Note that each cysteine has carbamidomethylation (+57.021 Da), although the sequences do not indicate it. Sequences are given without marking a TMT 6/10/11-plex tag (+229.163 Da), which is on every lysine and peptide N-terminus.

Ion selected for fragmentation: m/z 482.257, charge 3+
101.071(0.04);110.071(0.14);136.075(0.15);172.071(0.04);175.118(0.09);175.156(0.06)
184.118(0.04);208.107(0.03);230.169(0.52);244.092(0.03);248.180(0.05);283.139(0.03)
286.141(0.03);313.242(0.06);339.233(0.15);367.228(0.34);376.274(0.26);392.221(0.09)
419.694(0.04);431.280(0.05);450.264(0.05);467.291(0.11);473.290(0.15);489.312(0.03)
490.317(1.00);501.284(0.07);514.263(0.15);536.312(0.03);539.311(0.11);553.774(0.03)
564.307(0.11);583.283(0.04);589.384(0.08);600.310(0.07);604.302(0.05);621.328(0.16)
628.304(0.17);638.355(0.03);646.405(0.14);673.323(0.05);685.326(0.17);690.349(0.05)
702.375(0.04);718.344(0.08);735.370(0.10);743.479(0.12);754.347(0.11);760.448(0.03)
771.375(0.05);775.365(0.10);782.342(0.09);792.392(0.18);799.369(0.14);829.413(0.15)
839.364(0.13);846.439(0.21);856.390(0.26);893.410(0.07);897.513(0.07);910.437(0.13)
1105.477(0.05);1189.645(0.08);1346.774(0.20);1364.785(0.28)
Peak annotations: 110.07: immonium H, 172.07: internal NG, 184.12: b1(2+), 230.17: tag ion, 339.23: a1, 367.23: b1, 376.27: y1, 419.69: b6-H2O(2+), 450.26: b2-CH4SO, 473.29: y2-NH3, 490.32: y2, 514.26: b2, 564.31: b3-CH4SO, 589.38: y3, 600.31: a3, 621.33: b4-CH4SO, 628.30: b3, 646.41: y4, 685.33: b4, 735.37: b5-CH4SO, 760.45: y5, 771.38: a5, 782.34: b5-NH3, 792.39: b6-CH4SO, 799.37: b5, 839.36: b6-NH3, 856.39: b6
Call: HM[+15.9949]NGNGVNK (prob. 90%)
Mods: oxidation on M2 | Formula: C54[13C]8H103N17[15N]2O18S | Bond coverage: 8 of 8 | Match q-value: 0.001 | Taxon: Nematostella vectensis | Measured neutral mass: 1443.749 Da | Cleavage: one end was not made by the enzyme | Residues the ladder does not order: none

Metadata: Sample source (organism): Nematostella vectensis. Sample details: material: decellularized mesoglea (extracellular matrix). Enzymatic digestion was performed using trypsin. Instrument used: Q Exactive.